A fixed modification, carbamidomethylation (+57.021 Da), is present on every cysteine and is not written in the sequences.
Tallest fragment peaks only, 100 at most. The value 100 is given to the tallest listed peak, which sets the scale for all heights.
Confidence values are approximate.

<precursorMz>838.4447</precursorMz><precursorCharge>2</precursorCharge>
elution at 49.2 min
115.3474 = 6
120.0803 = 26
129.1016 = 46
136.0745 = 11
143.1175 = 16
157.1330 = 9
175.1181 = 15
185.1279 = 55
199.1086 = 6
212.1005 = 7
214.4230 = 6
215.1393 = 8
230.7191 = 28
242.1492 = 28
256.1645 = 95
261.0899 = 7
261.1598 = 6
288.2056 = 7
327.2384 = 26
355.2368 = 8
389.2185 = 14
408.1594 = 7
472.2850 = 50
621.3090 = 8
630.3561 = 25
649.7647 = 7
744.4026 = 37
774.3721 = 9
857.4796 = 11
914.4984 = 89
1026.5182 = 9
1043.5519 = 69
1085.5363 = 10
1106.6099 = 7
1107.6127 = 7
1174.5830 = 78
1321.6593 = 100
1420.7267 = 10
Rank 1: IAAVFMEGLNSAPLSR (confident, 99%)
Chemical formula: C74H122N20O22S
Monoisotopic mass: 1674.8763 Da
Precursor error: -0.9 ppm
Matched intensity: 80%
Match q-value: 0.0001
Peak identities: {"F immonium": 120.0803, "a2": 157.1330, "y1": 175.1181, "b2": 185.1279, "internal-AAV": 242.1492, "b3": 256.1645, "internal-ME": 261.0899, "a4": 327.2384, "b4": 355.2368, "internal-AAVF": 389.2185, "internal-FME": 408.1594, "y4": 472.2850, "y6": 630.3561, "y7": 744.4026, "y8": 857.4796, "y9": 914.4984, "y10-NH3": 1026.5182, "y10": 1043.5519, "y11": 1174.5830, "y12": 1321.6593, "y13": 1420.7267}

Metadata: In terms of species, the sample is from Toxoplasma gondii GT1. The protein sample was treated with trypsin for digestion. The mass spectrometer was Q Exactive Plus.